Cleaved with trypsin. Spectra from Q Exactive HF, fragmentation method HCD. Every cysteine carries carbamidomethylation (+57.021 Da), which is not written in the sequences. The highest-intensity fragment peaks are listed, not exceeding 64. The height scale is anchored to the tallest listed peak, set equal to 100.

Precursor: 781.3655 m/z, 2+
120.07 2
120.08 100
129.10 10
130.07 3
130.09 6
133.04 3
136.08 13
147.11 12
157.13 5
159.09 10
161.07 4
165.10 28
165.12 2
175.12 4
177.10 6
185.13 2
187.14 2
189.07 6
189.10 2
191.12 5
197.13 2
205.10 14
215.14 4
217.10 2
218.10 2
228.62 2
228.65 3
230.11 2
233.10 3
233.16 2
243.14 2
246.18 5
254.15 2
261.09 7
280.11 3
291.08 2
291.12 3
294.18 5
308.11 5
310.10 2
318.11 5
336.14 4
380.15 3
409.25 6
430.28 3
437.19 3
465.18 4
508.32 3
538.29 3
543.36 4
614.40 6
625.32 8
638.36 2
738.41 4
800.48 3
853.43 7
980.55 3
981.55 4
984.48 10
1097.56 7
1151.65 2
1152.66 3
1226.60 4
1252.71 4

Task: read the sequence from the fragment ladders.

Converting the precursor at m/z 781.3655 (2+) to neutral mass gives 1560.716 Da.

Series: y; read from: C-terminus; start: water plus a proton (19.018):
y1 147.11: +128.09 = K
y2 246.18: +99.07 = V
y3 409.25: +163.07 = Y
y4 538.29: +129.04 = E
y5 625.32: +87.03 = S
y6 738.41: +113.09 = L/I
y7 853.43: +115.02 = D
y8 984.48: +131.05 = M
y9 1097.56: +113.08 = L/I
y10 1226.60: +129.04 = E
Between the last y ion and the whole peptide (MH+): 335.12 = a gap of unknown composition

Series: b; read from: N-terminus; start: a proton (1.007):
b2 205.10: +204.09 = a gap that may be F + G (this step gives no order)
b3 336.14: +131.04 = M
b4 465.18: +129.04 = E

Result: [204.09]MELMDLSEYVK, incomplete where a mass is shown. L = Leu or Ile.

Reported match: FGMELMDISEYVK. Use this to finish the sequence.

204.09: FG, 204.090 by calculation
Total: 1560.720 Da calculated, 1560.716 Da from the precursor.

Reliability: 99%
Fragment annotation: 120.08: F immonium | 129.10: y1-H2O | 130.09: y1-NH3 | 136.08: Y immonium | 147.11: y1 | 161.07: int GM-CO | 177.10: a2 | 189.07: int GM | 205.10: b2 | 215.14: int EL-CO | 233.10: int ME-CO | 243.14: int EL | 246.18: y2 | 261.09: int ME | 318.11: int GME | 336.14: b3 | 380.15: int SEY | 409.25: y3 | 437.19: a4 | 465.18: b4 | 538.29: y4 | 625.32: y5 | 738.41: y6 | 853.43: y7 | 984.48: y8 | 1097.56: y9 | 1226.60: y10